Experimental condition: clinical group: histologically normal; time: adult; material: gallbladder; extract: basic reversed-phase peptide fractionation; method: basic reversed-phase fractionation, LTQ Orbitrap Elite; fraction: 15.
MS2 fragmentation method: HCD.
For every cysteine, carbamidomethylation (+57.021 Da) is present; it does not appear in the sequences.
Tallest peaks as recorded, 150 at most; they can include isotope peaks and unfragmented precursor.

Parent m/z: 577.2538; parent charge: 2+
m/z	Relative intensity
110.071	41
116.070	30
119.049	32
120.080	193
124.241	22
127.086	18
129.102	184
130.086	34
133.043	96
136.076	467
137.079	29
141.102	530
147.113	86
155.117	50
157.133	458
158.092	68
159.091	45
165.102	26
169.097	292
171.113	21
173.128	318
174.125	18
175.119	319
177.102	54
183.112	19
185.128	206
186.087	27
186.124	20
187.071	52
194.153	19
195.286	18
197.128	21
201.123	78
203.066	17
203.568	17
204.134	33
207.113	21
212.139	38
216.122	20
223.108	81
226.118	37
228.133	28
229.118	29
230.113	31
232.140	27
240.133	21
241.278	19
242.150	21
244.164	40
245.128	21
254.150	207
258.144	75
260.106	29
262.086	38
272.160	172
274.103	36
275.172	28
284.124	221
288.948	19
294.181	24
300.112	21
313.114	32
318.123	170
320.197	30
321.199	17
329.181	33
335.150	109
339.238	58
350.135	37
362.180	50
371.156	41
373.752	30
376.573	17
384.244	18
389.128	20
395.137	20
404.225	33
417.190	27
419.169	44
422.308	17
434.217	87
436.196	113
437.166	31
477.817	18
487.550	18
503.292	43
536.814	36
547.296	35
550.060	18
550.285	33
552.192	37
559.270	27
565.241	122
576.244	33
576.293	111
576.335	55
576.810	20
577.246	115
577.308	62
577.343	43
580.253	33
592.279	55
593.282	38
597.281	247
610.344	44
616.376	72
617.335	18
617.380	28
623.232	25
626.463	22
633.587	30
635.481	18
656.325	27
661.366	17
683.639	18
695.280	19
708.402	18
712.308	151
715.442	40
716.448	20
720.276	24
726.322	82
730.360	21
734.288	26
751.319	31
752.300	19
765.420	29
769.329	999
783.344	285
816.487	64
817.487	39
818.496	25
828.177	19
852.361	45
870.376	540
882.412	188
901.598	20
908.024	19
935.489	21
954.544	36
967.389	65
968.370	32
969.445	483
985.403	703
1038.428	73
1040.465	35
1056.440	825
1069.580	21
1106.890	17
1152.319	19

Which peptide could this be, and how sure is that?
1. PADSGEYVCR	99%

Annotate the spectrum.
133.043 imm(C(cam)); 136.076 imm(Y); 137.079 imm(Y)+i; 141.102 a2; 158.092 y1-NH3; 169.097 b2; 175.119 y1; 187.071 internal-AD; 203.066 internal-DS; 260.106 internal-VC; 274.103 internal-ADS; 284.124 b3; 318.123 y2-NH3; 335.150 y2; 350.135 internal-GEY; 371.156 b4; 389.128 internal-DSGE; 417.190 y3-NH3; 434.217 y3; 437.166 internal-SGEY; 577.246 precursor^2; 580.253 y4-NH3; 597.281 y4; 720.276 b7; 726.322 y5; 783.344 y6; 852.361 y7-H2O; 870.376 y7; 967.389 y8-H2O; 968.370 y8-NH3; 985.403 y8; 1038.428 y9-H2O; 1056.440 y9